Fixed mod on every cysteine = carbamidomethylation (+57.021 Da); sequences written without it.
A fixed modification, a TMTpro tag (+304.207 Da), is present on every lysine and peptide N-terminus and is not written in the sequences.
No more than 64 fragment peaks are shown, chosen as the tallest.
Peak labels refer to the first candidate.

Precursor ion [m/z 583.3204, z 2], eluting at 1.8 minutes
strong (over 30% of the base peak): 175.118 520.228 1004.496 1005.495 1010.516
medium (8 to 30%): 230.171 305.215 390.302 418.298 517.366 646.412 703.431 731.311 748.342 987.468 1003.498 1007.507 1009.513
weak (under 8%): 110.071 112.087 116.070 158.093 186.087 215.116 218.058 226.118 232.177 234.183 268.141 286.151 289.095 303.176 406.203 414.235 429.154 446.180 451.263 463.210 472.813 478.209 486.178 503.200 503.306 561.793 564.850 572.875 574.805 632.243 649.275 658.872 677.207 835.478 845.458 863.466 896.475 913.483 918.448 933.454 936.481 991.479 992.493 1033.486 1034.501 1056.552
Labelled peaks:
175.118: y1 +R
303.176: y2 +Q
463.210: y3 +C
520.228: y4 +G
649.275: y5 +E
748.342: y6 +V
418.298: b1 +I
517.366: b2 +V
646.412: b3 +E
703.431: b4 +G
863.466: b5 +C
158.093: y1-NH3
286.151: y2-NH3
446.180: y3-NH3
503.200: y4-NH3
632.243: y5-NH3
731.311: y6-NH3
845.458: b5-H2O
390.302: a1
574.805: p-NH3²⁺
112.087: immonium R-NH3
305.215: whole tag
Likeliest peptide: IVEGCQR
Reliability: very high, 99%
PTMs: only the fixed ones | Formula: C42[13C]7H85N13[15N]2O15S | Cleavages seen: 6 of 6 | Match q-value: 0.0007 | Measured neutral mass: 1164.626 Da | Termini: one end was not made by the enzyme

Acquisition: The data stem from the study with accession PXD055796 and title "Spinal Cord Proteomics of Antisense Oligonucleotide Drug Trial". Origin (species): Homo sapiens. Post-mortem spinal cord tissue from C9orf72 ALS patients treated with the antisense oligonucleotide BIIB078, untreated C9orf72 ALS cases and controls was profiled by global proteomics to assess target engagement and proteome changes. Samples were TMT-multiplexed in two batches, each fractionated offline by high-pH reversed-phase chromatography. Recorded for this sample: run type: fraction series; material: spinal cord tissue; extract: high-pH reversed-phase peptide fraction; fraction: 62. Digestion of the proteins employed trypsin. Fragment spectra were generated by HCD and measured on Orbitrap Astral.